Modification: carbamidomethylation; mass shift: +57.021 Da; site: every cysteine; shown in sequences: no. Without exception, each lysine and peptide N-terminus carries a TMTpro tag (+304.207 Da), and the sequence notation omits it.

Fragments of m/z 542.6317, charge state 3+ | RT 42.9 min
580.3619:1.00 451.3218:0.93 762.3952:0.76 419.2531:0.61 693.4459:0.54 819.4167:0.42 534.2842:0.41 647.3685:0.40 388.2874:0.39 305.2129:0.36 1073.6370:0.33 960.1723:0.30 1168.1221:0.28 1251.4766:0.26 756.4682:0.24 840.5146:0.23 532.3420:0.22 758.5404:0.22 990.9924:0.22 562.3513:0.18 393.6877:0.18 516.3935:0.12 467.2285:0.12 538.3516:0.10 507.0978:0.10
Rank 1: NDHDFLEK - high
Modifications: only the fixed ones
Monoisotopic mass: 1624.8706 Da
Backbone bonds with an ion: 6 of 7
Protein's organism: Homo sapiens
Residues the ladder does not order: H3-D4
Annotated peaks: 305.2129 whole tag; 393.6877 b_4^2; 419.2531 b_1; 451.3218 y_1; 534.2842 b_2; 562.3513 y_2-H2O; 580.3619 y_2; 693.4459 y_3; 840.5146 y_4

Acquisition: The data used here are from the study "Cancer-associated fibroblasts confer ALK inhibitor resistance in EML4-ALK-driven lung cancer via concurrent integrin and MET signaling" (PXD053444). Species sampled: Homo sapiens. Urea lysis, reduction/alkylation, Lys-C digestion, TMTpro 16-plex labelling, pooling, high-pH reversed-phase fractionation into 24 concatenated fractions; nanoLC C18 120-min gradient, Q Exactive HF-X, top-20 DDA. Recorded for this sample: run type: fraction series; extract: whole proteome (no phospho-enrichment); tmt channels: vehicle (DMSO) or ALK inhibitor (AL1), monoculture or coculture with fibroblasts, 4 replicates each; fraction: 09.